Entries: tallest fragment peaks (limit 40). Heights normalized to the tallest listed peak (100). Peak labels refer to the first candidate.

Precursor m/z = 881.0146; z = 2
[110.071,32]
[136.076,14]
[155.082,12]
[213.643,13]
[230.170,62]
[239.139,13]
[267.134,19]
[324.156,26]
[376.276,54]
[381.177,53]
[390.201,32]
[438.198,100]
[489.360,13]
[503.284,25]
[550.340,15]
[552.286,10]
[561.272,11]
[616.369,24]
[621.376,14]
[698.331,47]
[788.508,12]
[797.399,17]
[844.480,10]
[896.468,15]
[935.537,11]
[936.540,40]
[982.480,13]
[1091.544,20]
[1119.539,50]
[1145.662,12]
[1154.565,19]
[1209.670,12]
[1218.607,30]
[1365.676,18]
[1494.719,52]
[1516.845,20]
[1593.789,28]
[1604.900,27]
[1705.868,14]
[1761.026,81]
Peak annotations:
230.170  whole tag
390.201  b1
503.284  b2
616.369  b3
788.508  y5
844.480  b5
1145.662  y8
1516.845  b9
1761.026  p
Matches:
#1 (tmt)-C(cam)IIVEEGK(tmt)EIL	0.85
Calculated monoisotopic mass: 1760.0160 Da; Mass error: -0.7 ppm; Bond coverage: 6 of 10; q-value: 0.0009; Source protein: Destrin (DSTN, P60981); Species: Homo sapiens; Precursor neutral mass: 1760.015 Da

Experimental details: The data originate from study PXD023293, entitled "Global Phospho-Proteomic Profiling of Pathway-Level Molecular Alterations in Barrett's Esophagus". Species of origin: Homo sapiens. Sample details: material: esophageal biopsy; multiplexed: Barrett's esophagus, paired adjacent normal and non-Barrett's control biopsies. The proteins had been digested by trypsin. Run on Q Exactive HF-X. Multiply charged fragments may be listed at their singly charged m/z, since the data were charge-deconvoluted.